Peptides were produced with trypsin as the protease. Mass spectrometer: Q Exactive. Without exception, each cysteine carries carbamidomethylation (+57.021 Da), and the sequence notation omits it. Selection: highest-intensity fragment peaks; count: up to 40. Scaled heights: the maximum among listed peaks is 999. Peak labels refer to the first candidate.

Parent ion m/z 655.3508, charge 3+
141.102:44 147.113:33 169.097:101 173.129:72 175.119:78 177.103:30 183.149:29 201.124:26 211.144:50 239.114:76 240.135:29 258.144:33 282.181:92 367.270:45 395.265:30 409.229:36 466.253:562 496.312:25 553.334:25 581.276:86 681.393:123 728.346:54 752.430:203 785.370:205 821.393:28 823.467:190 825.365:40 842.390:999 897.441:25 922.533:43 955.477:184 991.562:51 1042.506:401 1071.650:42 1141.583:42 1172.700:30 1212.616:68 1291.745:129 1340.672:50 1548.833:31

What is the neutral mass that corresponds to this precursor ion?
A neutral mass of 1963.031 Da follows from (m/z − 1.00728) × 3.

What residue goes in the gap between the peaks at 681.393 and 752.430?
For a gap of 71.037, the match is alanine (A), with residue mass 71.037.

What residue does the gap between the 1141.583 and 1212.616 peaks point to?
Spacing 71.033 -> alanine (A), residue mass 71.037.

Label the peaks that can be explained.
| m/z | ion |
|---|---|
| 175.119 | y1 |
| 409.229 | y3 |
| 466.253 | y4 |
| 581.276 | y5 |
| 728.346 | y6 |
| 785.370 | y7 |
| 842.390 | y8 |
| 955.477 | y9 |
| 1042.506 | y10 |
| 1141.583 | y11 |
| 1212.616 | y12 |
| 1340.672 | y14 |
| 169.097 | b2 |
| 282.181 | b3 |
| 395.265 | b4 |
| 496.312 | b5 |
| 681.393 | b7 |
| 752.430 | b8 |
| 823.467 | b9 |
| 922.533 | b10 |
| 825.365 | y8-NH3 |
| 991.562 | b11-H2O |
| 141.102 | a2 |
| 367.270 | a4 |
| 173.129 | internal-SI-CO |
| 183.149 | internal-PL-CO |
| 201.124 | internal-SI |
| 211.144 | internal-PL |
| 240.135 | internal-AVS-H2O |
| 258.144 | internal-AVS |
| 553.334 | internal-PLITQ |

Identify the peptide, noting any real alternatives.
APLITQGAAVSIGGFDGPHR
Assignment confidence: secure, 98%
Other candidates: -

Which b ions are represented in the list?
b2, b3, b4, b5, b7, b8, b9 and b10.

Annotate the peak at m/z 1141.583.
Identity of m/z 1141.583: y11 - the last 11 residues (VSIGGFDGPHR), charge 1+.

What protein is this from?
FAD synthase (FUT82_02985, A0A0B7GWF4, Treponema phagedenis), residues 14 to 33.

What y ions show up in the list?
y1, y3, y4, y5, y6, y7, y8, y9, y10, y11, y12 and y14.